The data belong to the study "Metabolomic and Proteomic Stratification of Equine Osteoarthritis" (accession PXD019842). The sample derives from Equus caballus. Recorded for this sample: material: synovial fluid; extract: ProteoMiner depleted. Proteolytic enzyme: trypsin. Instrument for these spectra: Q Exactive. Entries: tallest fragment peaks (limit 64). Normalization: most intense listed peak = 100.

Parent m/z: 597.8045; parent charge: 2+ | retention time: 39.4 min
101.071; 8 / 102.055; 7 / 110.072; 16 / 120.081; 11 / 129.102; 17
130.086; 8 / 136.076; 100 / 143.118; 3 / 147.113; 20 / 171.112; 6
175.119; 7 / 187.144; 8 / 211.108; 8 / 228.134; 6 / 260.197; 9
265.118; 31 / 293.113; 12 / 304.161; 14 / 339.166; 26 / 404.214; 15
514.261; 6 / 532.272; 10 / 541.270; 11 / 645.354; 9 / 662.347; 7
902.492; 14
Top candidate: YEGSLLQGAEK 99%
PTMs: none; Calculated monoisotopic mass: 1193.5928 Da; Mass error: +1.4 ppm; Explained intensity: 66%; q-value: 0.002; From protein: Complement component C6 (C6, A0A5F5PZ48); Order taken from the database: Y1-E2, G3-L5, G8-E10
Peaks accounted for:
Imm-Q	101.071
Imm-E	102.055
y1-H2O	129.102
y1-NH3	130.086
Imm-Y	136.076
y1	147.113
a2	265.118
b2	293.113
y4	404.214
y5-H2O	514.261
y5	532.272
y6	645.354
y9	902.492